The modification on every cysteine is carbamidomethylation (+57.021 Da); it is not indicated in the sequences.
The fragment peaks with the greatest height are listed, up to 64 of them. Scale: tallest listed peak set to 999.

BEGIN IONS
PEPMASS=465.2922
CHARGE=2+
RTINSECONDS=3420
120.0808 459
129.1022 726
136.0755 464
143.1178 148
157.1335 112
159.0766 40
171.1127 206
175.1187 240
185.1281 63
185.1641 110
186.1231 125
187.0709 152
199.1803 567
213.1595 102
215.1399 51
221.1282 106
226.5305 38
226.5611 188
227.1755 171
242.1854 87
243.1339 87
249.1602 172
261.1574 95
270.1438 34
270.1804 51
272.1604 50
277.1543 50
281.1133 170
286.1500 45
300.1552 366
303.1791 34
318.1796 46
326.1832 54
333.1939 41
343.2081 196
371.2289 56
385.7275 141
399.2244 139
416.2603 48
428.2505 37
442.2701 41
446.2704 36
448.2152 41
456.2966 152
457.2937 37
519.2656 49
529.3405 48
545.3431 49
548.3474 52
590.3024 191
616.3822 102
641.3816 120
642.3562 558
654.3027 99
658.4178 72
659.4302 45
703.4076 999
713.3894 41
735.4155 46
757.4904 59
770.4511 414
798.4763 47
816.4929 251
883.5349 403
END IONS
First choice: ILSSLLQR
ID confidence: moderate, 80%
Other candidates: LISSLIQR (very low, 20%)
Mass alone cannot separate the I and L versions.
Observed mass: 928.570 Da
Marked peaks (top candidate): y1 +R (175.1187) | y2 +Q (303.1791) | y3 +L (416.2603) | y4 +L (529.3405) | y5 +S (616.3822) | y6 +S (703.4076) | y7 +L (816.4929) | b2 +IL (227.1755) | y2-NH3 (286.1500) | y7-H2O (798.4763) | a2 (199.1803)

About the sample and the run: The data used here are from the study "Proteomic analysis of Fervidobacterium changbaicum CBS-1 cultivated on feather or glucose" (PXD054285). organism=Fervidobacterium changbaicum. Conditions of this sample: strain: CBS-1; genome: CP026721. Enzymatic digestion was performed using trypsin. What were the spectra measured on? Orbitrap Exploris 480.